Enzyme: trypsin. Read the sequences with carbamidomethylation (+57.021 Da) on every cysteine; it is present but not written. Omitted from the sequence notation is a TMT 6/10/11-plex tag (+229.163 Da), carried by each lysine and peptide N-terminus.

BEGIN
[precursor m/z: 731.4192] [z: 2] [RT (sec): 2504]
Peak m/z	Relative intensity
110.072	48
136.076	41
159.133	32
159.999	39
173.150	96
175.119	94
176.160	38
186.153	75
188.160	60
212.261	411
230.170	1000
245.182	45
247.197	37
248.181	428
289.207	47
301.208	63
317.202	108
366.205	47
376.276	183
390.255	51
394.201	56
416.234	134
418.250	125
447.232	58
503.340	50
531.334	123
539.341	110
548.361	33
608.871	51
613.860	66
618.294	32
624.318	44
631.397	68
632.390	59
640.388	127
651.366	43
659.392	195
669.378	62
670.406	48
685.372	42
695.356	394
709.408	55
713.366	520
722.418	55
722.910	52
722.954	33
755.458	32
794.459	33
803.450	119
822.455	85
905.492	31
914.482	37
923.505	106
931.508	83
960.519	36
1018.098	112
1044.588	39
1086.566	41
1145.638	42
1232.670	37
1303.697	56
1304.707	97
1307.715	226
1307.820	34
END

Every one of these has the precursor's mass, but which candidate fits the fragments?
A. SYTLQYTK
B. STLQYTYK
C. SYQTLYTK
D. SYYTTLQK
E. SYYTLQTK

Answer: B
The b and y ions that match come to 6 for A, 14 for B, 6 for C, 4 for D and 4 for E.

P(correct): 0.99
Peaks accounted for: 230.17: tag ion; 659.39: b4+; 376.28: y1+; 640.39: y3+; 418.25: b2+; 531.33: b3+; 803.45: y4+; 539.34: y2+; 317.20: b1+; 923.51: b6+; 822.46: b5+; 931.51: y5+; 631.40: a4+; 722.42: p-H2O++; 722.91: p-NH3++; 390.26: a2+; 503.34: a3+; 289.21: a1+; 1145.64: y7+; 136.08: immonium Y; 1086.57: b7+; 1044.59: y6+; 914.48: y5-NH3+; 794.46: a5+; 905.49: b6-H2O+